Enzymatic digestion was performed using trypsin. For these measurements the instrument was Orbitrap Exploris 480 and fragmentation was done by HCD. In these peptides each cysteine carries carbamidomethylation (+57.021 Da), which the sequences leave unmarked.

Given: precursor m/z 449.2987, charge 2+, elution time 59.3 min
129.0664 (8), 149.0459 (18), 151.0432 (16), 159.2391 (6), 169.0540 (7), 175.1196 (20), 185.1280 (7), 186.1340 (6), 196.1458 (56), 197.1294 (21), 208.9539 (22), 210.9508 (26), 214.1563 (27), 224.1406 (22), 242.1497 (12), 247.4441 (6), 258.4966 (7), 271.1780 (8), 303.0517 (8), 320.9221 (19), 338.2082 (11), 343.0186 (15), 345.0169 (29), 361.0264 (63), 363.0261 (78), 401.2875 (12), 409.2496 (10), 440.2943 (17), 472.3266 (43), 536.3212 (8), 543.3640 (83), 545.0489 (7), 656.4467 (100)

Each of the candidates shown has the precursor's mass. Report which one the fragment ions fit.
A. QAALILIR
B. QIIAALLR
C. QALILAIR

QIIAALLR, labeled B. Matched ions (b and y): 2 for A, 6 for B and 2 for C.

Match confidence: 0.99
Annotation: 656.4467: y6; 543.3640: y5; 472.3266: y4; 214.1563: a2; 224.1406: b2-H2O; 175.1196: y1; 440.2943: p-H2O 2+; 242.1497: b2; 401.2875: y3; 338.2082: b3-NH3; 409.2496: b4-NH3; 271.1780: y2-NH3; 185.1280: int IA